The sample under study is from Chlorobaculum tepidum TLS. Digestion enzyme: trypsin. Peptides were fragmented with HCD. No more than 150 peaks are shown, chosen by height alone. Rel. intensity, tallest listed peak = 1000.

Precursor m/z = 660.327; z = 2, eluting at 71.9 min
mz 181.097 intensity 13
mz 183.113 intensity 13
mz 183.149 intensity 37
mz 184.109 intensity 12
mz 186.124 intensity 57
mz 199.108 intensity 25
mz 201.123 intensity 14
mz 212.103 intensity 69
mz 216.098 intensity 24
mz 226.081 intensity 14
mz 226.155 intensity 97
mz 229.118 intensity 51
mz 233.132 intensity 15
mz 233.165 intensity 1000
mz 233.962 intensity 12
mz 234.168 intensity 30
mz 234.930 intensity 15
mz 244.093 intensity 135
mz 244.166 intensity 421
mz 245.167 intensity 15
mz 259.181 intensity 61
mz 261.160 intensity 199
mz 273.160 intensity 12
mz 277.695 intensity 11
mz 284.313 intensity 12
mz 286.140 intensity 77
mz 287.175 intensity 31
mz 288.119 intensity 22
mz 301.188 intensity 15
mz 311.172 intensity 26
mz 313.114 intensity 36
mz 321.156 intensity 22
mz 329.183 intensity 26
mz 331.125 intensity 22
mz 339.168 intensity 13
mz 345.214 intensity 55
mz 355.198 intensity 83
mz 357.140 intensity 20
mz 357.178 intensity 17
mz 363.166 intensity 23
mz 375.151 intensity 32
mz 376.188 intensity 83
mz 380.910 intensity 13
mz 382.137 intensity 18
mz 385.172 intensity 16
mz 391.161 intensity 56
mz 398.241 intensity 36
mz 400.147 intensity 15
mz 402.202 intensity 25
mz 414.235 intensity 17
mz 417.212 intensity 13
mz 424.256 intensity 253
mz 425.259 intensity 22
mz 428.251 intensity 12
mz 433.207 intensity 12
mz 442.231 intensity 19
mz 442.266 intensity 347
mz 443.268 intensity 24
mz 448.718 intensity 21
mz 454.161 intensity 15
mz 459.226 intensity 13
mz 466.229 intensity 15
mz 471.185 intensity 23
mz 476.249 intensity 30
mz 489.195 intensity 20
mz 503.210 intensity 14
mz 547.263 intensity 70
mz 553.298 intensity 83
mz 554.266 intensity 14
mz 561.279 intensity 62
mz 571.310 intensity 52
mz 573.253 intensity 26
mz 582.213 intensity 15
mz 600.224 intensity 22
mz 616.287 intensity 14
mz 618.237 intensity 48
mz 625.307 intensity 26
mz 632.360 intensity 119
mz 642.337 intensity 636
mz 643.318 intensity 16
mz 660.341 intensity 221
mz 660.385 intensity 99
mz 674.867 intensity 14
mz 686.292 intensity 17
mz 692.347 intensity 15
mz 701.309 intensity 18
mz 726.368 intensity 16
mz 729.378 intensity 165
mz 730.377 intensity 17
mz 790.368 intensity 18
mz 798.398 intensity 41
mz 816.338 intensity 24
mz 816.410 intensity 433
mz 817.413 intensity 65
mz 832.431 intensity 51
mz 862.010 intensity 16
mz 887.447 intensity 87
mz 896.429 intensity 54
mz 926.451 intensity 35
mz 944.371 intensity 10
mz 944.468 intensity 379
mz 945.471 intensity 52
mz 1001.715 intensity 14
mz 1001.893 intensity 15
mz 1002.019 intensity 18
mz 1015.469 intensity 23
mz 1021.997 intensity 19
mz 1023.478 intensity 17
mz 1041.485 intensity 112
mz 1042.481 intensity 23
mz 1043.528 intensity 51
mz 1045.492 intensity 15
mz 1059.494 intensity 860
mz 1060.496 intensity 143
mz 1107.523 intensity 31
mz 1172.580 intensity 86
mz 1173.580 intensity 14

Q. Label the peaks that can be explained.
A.
* 244.166 = y2
* 345.214 = y3
* 442.266 = y4
* 571.310 = y5
* 729.378 = y7
* 816.410 = y8
* 887.447 = y9
* 944.468 = y10
* 1059.494 = y11
* 1172.580 = y12
* 261.160 = b2
* 376.188 = b3
* 433.207 = b4
* 226.155 = y2-H2O
* 424.256 = y4-H2O
* 553.298 = y5-H2O
* 798.398 = y8-H2O
* 926.451 = y10-H2O
* 1041.485 = y11-H2O
* 233.165 = a2
* 181.097 = PT-H2O internal
* 199.108 = PT internal
* 201.123 = LD-CO internal
* 216.098 = GAS internal
* 229.118 = LD internal
* 244.093 = DGA internal
* 286.140 = LDG internal
* 288.119 = SAE internal
* 331.125 = DGAS internal
* 357.178 = LDGA internal
* 375.151 = SSAE internal
* 385.172 = SAEP internal
* 234.168 = a2 M+1
* 245.167 = y2 M+1
* 425.259 = y4-H2O M+1
* 443.268 = y4 M+1
* 730.377 = y7 M+1
* 817.413 = y8 M+1
* 945.471 = y10 M+1
* 1042.481 = y11-H2O M+1
* 1060.496 = y11 M+1
* 1173.580 = y12 M+1

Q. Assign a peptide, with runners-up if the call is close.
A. FLDGASSAEPTPK
Probability: 0.99

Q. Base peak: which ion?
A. m/z 233.165 represents a2, namely the first 2 residues (FL), charge 1+, minus CO.